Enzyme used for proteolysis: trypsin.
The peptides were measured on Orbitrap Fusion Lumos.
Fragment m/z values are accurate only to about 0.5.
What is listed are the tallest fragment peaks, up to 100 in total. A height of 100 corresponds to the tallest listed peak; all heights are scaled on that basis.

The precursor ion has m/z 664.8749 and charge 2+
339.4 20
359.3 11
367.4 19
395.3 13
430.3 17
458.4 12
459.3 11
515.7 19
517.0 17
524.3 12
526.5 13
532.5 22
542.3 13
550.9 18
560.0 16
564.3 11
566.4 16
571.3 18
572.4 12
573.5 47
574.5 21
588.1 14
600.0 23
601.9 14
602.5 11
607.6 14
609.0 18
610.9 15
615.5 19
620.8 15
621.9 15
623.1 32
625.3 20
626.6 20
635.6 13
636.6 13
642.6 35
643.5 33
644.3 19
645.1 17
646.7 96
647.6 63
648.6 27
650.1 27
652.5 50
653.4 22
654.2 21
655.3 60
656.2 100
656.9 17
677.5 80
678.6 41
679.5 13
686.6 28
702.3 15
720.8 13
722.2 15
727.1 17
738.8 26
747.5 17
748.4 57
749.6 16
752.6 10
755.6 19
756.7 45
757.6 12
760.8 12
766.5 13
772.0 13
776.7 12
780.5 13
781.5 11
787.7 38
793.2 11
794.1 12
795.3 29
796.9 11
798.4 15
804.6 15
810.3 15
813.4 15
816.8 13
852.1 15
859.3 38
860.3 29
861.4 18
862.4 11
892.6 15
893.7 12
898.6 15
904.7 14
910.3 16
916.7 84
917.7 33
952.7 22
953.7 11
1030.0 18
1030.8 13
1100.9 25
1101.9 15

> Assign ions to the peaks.
458.4 y4 | 573.5 y5 | 574.5 y5 M+1 | 656.2 p-H2O++ | 686.6 y6 | 756.7 b7 | 757.6 b7 M+1 | 787.7 y7 | 916.7 y8 | 917.7 y8 M+1 | 952.7 b9-H2O | 953.7 b9-H2O M+1 | 1100.9 y10 | 1101.9 y10 M+1

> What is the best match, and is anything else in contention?
EVAIETLDVLAR, probability 99%